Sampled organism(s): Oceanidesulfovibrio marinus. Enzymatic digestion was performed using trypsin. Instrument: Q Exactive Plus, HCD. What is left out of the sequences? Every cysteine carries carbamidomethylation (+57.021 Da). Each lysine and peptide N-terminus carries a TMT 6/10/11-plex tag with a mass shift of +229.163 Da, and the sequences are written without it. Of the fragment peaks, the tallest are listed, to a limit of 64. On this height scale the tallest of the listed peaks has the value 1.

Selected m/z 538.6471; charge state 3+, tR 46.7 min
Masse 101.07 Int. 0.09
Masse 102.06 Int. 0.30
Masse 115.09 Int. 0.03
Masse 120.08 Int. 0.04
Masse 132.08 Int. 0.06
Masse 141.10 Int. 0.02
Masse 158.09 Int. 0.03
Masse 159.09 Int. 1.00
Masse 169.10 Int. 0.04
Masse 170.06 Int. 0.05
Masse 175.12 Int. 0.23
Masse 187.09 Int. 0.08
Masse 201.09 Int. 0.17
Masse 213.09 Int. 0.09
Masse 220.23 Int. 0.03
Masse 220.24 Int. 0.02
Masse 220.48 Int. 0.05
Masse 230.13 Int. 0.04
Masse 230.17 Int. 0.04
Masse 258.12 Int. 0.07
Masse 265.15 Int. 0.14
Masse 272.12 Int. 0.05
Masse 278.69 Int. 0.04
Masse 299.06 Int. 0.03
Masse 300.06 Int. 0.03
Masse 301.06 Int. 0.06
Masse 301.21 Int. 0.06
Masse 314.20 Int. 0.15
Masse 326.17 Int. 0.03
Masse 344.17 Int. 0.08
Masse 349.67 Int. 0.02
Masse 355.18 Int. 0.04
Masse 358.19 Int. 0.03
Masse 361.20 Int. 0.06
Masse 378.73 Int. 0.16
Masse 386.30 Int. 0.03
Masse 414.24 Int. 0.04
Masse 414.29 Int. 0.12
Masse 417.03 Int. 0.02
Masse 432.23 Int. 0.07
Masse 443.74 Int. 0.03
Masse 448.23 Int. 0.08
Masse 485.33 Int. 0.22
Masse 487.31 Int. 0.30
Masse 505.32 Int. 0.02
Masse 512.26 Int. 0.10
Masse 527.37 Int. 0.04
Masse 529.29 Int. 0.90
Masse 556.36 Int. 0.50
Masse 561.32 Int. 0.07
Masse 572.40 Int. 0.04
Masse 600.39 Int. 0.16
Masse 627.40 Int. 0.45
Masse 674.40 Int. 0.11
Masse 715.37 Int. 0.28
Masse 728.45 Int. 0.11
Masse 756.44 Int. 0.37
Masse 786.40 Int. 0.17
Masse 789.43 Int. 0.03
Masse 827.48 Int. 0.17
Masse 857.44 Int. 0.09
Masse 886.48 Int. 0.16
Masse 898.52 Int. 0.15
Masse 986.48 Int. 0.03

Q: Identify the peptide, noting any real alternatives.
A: SIGIQPDIILCR 0.99

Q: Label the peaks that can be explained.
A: 101.07 imm(Q), 158.09 y1-NH3, 175.12 y1, 230.17 intact tag, 443.74 y7²⁺, 448.23 y3, 487.31 b3, 561.32 y4, 572.40 a4, 600.39 b4, 674.40 y5, 728.45 b5, 789.43 y6, 886.48 y7
Probable second peptide in the scan: AIAAAEAAWPAWR (3+), giving 361.20 y2, 414.29 b2, 432.23 y3, 485.33 b3, 529.29 y4, 556.36 b4, 627.40 b5, 715.37 y5, 756.44 b6, 786.40 y6, 827.48 b7, 857.44 y7, 898.52 b8, 986.48 y8